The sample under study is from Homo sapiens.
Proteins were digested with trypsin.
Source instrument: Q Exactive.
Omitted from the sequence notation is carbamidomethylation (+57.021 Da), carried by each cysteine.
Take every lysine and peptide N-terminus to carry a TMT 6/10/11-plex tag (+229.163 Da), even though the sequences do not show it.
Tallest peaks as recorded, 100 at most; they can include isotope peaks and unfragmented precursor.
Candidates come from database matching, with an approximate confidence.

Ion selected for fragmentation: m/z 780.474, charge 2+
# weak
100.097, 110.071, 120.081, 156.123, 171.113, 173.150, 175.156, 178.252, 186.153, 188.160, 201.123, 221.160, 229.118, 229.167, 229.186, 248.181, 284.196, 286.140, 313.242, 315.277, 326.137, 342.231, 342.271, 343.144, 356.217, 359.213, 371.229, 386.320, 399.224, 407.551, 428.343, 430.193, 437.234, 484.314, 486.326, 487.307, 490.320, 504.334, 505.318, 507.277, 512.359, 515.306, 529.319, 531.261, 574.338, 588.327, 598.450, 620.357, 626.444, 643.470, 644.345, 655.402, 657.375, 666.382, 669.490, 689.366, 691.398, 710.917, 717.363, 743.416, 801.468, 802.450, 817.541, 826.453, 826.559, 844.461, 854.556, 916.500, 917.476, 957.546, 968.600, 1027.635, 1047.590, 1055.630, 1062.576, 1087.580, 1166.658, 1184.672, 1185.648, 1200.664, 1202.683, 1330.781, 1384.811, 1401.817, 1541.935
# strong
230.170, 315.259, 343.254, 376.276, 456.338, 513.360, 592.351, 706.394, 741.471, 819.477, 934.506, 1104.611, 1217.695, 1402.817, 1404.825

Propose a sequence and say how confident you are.
IIGIDINSEK
P(correct): 99%

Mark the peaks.
y1 = 376.276, y2 = 505.318, y3 = 592.351, y4 = 706.394, y5 = 819.477, y6 = 934.506, y7 = 1047.590, y8 = 1104.611, y9 = 1217.695, b1 = 343.254, b2 = 456.338, b3 = 513.360, b4 = 626.444, b5 = 741.471, b6 = 854.556, b7 = 968.600, b8 = 1055.630, b9 = 1184.672, y2-H2O = 487.307, y3-H2O = 574.338, y4-NH3 = 689.366, y5-H2O = 801.468, y5-NH3 = 802.450, y6-H2O = 916.500, y6-NH3 = 917.476, y8-NH3 = 1087.580, y9-NH3 = 1200.664, b9-H2O = 1166.658, a1 = 315.259, a2 = 428.343, a4 = 598.450, a6 = 826.559, a8 = 1027.635, int. IG = 171.113, int. ID-CO = 201.123, int. ID = 229.118, int. IGI = 284.196, int. GID = 286.140, int. IGID = 399.224, int. DINS = 430.193, intact tag = 230.170

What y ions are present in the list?
y1, y2, y3, y4, y5, y6, y7, y8 and y9.